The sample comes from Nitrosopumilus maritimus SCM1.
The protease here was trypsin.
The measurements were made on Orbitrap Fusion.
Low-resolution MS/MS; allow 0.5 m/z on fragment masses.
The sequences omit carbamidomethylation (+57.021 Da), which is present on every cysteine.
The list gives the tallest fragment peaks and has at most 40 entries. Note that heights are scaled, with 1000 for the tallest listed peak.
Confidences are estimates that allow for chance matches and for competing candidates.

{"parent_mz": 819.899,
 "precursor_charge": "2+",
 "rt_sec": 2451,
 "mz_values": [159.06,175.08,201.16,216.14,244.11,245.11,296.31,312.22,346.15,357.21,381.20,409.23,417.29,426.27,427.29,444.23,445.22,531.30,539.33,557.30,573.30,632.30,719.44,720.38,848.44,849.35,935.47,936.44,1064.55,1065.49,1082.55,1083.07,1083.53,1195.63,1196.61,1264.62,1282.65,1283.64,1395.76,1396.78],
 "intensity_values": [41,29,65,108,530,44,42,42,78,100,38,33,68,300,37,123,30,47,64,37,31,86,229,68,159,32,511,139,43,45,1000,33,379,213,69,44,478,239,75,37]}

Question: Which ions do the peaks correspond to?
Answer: y(10) (1082.55) | b(2) (244.11) | y(9) (935.47) | y(12) (1282.65) | b(4)-H2O (426.27) | y(12) isotope (1283.64) | y(7) (719.44) | y(11) (1195.63) | y(8) (848.44) | y(9) isotope (936.44) | b(4) (444.23) | a(2) (216.14) | b(3) (357.21) | y(6) (632.30) | y(3) (346.15) | y(13) (1395.76) | y(11) isotope (1196.61) | y(4) (417.29) | y(7) isotope (720.38) | b(5)-H2O (539.33) | y(5) (531.30) | y(10)-NH3 (1065.49) | y(12)-H2O (1264.62) | y(10)-H2O (1064.55) | immonium W (159.06) | b(5) (557.30) | y(13) isotope (1396.78) | y(8) isotope (849.35) | b(4) isotope (445.22) | y(1) (175.08)

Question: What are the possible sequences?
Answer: GWISIFSESTNAGNR (very strong, 99%)

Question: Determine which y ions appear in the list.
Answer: y1, y3, y4, y5, y6, y7, y8, y9, y10, y11, y12 and y13.

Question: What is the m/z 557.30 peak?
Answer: m/z 557.30 is assigned as b(5), that is, the first 5 residues (GWISI), charge 1+.